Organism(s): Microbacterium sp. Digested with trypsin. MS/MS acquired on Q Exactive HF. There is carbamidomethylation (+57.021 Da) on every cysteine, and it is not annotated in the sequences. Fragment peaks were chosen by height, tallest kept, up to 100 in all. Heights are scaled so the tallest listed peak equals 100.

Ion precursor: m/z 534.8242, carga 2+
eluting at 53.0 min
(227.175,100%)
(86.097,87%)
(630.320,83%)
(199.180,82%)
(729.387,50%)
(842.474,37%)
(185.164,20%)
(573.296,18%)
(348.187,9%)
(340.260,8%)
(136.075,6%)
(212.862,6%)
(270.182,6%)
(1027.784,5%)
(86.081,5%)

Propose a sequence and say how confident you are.
LLIVGPQGSGK [0.99]

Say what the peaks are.
- L/I immonium, 86.097
- a2, 199.180
- b2, 227.175
- int. IVG, 270.182
- b3, 340.260
- y4, 348.187
- y6, 573.296
- y7, 630.320
- y8, 729.387
- y9, 842.474